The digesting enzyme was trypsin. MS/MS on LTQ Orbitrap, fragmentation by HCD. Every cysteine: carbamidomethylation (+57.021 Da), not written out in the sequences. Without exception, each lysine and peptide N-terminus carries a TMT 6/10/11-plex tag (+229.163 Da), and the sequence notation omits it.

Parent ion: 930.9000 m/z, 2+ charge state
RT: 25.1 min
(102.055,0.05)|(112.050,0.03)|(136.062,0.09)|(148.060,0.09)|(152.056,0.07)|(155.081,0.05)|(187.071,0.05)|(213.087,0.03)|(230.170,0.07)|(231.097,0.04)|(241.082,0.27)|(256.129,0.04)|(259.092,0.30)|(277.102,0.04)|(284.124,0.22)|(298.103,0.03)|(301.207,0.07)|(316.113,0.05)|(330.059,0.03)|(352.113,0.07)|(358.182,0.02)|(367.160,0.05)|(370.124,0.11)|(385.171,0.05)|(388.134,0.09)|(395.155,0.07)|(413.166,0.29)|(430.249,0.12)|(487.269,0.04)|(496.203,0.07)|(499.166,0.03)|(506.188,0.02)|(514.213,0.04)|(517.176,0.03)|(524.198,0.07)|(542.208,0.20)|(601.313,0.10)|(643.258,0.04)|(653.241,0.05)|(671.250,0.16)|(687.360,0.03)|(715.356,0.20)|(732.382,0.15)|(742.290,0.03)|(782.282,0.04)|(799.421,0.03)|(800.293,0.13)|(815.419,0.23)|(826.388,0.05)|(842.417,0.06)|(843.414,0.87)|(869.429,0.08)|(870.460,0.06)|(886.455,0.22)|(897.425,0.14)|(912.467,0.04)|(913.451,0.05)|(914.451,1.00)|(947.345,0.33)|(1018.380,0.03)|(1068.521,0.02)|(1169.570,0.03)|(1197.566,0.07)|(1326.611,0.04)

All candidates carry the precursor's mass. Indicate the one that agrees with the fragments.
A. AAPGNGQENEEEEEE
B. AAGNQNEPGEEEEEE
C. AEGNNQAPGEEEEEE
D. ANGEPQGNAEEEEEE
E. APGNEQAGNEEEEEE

Answer C: AEGNNQAPGEEEEEE.

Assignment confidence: 99%
Peak annotations: 914.451 is b7; 843.414 is b6; 947.345 is y8; 259.092 is y2-H2O; 413.166 is PGEE internal; 815.419 is a6; 284.124 is PGE internal; 886.455 is a7; 715.356 is b5; 542.208 is PGEEE internal; 671.250 is PGEEEE internal; 897.425 is b7-NH3; 430.249 is b2; 601.313 is b4; 148.060 is y1; 388.134 is y3-H2O; 301.207 is b1; 1197.566 is b10; 230.170 is whole tag; 316.113 is GEE internal; 155.081 is PG internal; 187.071 is EG internal; 826.388 is b6-NH3; 102.055 is imm E; 487.269 is b3; 1326.611 is b11; 277.102 is y2; 687.360 is a5; 517.176 is y4-H2O; 1169.570 is a10; 1018.380 is y9; 298.103 is GEE-H2O internal; 1068.521 is b9